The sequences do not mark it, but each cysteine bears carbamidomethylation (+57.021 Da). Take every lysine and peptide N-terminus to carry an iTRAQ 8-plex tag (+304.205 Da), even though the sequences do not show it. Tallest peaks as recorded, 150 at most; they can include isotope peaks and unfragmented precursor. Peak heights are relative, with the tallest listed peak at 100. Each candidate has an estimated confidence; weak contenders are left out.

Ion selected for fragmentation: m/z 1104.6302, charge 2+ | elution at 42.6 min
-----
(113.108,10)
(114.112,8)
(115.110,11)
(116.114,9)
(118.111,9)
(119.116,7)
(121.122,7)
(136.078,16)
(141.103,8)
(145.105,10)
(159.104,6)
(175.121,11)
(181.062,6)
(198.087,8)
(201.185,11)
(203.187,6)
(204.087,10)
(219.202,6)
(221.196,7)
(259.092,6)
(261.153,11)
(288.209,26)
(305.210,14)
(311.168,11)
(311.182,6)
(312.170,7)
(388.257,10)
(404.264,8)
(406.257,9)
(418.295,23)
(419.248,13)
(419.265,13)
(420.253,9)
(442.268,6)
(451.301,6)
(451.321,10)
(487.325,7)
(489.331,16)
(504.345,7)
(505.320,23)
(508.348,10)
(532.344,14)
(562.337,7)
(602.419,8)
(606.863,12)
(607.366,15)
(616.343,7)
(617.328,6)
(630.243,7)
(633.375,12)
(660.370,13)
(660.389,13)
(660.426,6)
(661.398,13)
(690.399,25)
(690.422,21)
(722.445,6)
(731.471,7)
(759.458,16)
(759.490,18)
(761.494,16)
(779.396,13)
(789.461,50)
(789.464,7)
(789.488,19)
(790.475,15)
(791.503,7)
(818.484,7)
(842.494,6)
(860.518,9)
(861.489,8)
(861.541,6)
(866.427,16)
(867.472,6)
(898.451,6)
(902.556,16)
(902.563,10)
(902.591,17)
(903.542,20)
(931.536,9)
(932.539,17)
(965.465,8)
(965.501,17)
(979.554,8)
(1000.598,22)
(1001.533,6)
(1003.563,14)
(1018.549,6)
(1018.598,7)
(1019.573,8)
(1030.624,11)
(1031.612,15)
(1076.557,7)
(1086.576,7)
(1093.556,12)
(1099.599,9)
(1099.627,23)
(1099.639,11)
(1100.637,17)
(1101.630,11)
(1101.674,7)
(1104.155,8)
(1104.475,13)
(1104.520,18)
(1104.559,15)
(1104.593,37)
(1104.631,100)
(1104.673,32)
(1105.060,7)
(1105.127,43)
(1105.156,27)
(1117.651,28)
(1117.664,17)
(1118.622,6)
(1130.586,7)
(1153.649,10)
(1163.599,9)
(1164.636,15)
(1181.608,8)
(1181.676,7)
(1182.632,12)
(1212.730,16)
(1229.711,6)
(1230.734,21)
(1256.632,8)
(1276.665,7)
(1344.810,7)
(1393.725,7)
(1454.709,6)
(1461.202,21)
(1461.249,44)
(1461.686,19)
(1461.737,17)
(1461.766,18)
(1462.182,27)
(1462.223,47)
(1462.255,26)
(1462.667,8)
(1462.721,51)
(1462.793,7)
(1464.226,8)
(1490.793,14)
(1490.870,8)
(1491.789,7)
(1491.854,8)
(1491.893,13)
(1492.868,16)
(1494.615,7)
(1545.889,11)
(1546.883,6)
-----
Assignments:
* 418.295 = b1
* 1099.627 = b8-NH3
* 1100.637 = b8-NH3 iso1
* 932.539 = b6
* 1212.730 = b9-NH3
* 489.331 = b2
* 1003.563 = b7
* 305.210 = whole tag
* 115.110 = reporter ion
* 1101.630 = b8-NH3 iso2
* 508.348 = y2
* 113.108 = reporter ion
* 451.321 = y1
* 116.114 = reporter ion
* 118.111 = reporter ion
* 114.112 = reporter ion
* 602.419 = b3
* 979.554 = y6
* 119.116 = reporter ion
* 121.122 = reporter ion
* 818.484 = b5
Top hit: IALTDNAIIEQTLGK (0.65); else something unlisted (0.35)
Observed mass: 2207.246 Da

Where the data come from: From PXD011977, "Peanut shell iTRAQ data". Sample origin: Arachis hypogaea. Recorded for this sample: run type: fraction series; material: shell; extract: high-pH reversed-phase peptide fraction; itraq channels: mixed treatment conditions. For digestion, trypsin was used. Spectrometer: TripleTOF 5600.